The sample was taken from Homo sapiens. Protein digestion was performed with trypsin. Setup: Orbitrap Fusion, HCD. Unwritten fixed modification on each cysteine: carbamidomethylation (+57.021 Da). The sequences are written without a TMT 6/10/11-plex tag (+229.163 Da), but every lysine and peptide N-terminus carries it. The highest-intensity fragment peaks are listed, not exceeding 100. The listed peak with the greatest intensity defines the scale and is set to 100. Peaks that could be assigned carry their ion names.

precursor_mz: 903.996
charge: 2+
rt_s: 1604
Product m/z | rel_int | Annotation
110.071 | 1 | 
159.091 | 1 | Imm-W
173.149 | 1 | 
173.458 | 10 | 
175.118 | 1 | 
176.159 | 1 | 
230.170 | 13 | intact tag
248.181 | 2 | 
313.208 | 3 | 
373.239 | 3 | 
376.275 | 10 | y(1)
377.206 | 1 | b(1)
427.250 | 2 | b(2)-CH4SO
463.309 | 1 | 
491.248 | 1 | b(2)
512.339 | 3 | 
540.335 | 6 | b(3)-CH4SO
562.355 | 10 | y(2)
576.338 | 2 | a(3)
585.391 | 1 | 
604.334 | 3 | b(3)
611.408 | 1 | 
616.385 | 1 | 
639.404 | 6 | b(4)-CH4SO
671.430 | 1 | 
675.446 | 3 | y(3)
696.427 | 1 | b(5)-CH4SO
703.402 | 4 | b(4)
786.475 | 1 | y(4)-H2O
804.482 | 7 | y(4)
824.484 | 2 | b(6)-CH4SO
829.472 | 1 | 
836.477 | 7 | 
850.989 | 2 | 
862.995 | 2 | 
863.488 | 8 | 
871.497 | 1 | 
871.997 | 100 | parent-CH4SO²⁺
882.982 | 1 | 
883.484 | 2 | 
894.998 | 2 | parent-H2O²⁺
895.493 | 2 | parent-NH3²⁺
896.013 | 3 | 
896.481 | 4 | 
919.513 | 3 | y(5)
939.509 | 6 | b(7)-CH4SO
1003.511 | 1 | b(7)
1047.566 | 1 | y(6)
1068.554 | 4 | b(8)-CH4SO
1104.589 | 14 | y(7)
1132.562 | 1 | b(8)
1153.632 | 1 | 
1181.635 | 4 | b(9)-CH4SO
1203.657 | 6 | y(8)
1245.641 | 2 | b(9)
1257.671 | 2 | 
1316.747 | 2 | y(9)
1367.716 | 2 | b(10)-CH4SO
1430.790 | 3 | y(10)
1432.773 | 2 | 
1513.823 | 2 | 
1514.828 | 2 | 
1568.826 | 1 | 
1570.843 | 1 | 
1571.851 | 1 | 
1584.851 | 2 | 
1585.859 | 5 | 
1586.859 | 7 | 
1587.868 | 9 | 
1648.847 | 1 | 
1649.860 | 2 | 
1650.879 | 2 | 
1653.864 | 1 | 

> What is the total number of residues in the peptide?
It contains 11 residues.

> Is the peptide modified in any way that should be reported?
Yes (oxidation on M1).

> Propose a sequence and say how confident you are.
M[Oxidation]NLVGQDEIWK, probability 99%

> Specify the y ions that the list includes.
y1, y2, y3, y4, y5, y6, y7, y8, y9 and y10.